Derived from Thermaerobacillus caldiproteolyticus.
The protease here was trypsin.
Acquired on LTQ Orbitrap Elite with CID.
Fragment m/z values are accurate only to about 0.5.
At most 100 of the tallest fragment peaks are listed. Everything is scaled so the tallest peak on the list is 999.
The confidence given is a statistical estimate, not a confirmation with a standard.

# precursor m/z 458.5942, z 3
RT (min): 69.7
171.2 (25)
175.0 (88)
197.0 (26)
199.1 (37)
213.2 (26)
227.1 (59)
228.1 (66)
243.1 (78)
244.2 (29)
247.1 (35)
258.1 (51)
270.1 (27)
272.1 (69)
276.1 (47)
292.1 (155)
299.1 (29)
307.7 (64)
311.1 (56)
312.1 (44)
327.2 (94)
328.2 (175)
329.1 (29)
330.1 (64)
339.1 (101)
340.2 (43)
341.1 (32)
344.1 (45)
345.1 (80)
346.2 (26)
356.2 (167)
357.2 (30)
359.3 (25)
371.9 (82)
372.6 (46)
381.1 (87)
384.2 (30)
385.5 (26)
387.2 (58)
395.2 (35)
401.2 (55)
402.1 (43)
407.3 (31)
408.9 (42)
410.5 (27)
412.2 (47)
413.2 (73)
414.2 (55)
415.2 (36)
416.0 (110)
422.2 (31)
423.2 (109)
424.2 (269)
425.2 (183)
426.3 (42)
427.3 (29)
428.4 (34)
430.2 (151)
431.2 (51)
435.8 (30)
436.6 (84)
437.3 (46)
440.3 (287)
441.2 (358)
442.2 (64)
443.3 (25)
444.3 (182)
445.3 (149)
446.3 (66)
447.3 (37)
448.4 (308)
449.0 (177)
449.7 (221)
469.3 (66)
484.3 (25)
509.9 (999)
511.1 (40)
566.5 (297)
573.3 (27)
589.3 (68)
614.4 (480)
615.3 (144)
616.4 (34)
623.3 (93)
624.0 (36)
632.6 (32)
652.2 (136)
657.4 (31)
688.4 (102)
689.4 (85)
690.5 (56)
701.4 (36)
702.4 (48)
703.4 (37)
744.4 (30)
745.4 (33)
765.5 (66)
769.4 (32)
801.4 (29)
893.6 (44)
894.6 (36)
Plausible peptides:
  AGNLLYKPGWVR: 0.99
Elemental formula: C65H100N18O15
Explained intensity: 41%
Backbone bonds with an ion: 7 of 11
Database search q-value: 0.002
Protein: Selenocysteine lyase/cysteine desulfurase (HNR31_002606, A0A7V9Z850)
Residues: 431-442
Protein's organism: Thermaerobacillus caldiproteolyticus
Neutral mass: 1372.761 Da
Stretches of unproven order: Y6-K7, P8-V11
Fragment annotation:
- y_1, 175.0
- b_3, 243.1
- a_4, 328.2
- b_4-NH3, 339.1
- b_4, 356.2
- b_4 isotope, 357.2
- y_6++ or b_7-H2O++, 371.9
- b_7++, 381.1
- y_10+++, 416.0
- a_5, 441.2
- b_9-H2O++, 449.0
- b_5, 469.3
- y_8++, 509.9
- y_9++, 566.5
- y_5, 614.4
- y_5 isotope, 615.3
- y_10++, 623.3
- y_11++, 652.2